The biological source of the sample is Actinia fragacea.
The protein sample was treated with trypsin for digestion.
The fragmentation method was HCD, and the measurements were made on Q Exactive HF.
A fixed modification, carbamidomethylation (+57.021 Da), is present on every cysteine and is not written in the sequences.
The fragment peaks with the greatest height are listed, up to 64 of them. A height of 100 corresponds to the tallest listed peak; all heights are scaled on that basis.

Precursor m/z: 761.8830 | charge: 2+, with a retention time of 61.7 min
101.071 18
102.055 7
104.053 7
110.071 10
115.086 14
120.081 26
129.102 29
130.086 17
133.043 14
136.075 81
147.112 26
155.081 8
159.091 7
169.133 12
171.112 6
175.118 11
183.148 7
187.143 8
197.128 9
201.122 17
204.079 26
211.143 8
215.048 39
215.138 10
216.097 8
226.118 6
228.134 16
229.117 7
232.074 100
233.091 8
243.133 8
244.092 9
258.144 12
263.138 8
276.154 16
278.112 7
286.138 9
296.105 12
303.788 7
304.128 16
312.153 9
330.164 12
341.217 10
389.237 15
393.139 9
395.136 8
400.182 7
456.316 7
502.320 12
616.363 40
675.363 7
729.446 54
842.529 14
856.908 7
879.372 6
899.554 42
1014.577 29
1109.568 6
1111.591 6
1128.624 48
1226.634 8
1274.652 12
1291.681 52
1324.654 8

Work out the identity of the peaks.
102.055: imm. E, 129.102: y1-H2O, 130.086: y1-NH3, 133.043: imm. C(cam), 136.075: imm. Y, 147.112: y1, 171.112: internal GI, 204.079: a2, 215.138: internal LE-CO, 228.134: internal IN, 232.074: b2, 243.133: internal LE, 258.144: y2-H2O, 276.154: y2, 278.112: internal YN, 286.138: internal DGI, 341.217: internal IIN, 389.237: y3, 393.139: internal YND, 395.136: b3, 400.182: internal NDGI, 502.320: y4, 616.363: y5, 729.446: y6, 842.529: y7, 899.554: y8, 1014.577: y9, 1111.591: y10-NH3, 1128.624: y10, 1274.652: y11-NH3, 1291.681: y11

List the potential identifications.
1. ACYNDGIINLLEK, confident, 99%

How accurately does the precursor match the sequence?
The mass error is +1.1 ppm, as the calculated m/z is 761.8821.

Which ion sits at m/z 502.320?
The ion observed at m/z 502.320 is y4. It represents the last 4 residues (LLEK), charge 1+.